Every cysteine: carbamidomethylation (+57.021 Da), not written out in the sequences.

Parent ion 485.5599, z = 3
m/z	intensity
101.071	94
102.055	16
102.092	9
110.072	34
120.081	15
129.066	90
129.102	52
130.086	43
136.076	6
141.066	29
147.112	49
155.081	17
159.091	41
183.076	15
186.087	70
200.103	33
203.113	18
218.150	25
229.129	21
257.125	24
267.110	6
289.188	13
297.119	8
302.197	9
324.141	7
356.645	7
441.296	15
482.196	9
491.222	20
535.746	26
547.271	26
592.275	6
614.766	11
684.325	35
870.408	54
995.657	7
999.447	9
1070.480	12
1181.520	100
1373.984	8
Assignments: 147.112 (y_1), 218.150 (y_2), 289.188 (y_3), 547.271 (y_5), 684.325 (y_6), 870.408 (y_7), 999.447 (y_8), 1070.480 (y_9), 535.746 (y_9²⁺), 129.066 (b_2), 186.087 (b_3), 257.125 (b_4), 129.102 (y_1-H2O), 130.086 (y_1-NH3), 491.222 (y_8-H2O²⁺), 1181.520 (y_10-NH3), 101.071 (a_2), 229.129 (a_4), 200.103 (int(AQ)), 267.110 (int(HE)), 102.055 (E immonium), 110.072 (H immonium), 159.091 (W immonium)
Peptide call: AGGAQAEWHEEAAK 0.99
Formula: C62H91N19O22
Mass error: -0.5 ppm
Matched intensity: 82%
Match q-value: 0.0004
Neutral mass: 1453.658 Da
Order not fixed by the main ion series: A1-G2

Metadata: Cleaved with trypsin. The experiment used Q Exactive as its mass spectrometer. Processing: isotope clusters collapsed and converted to charge 1; other peaks left as measured.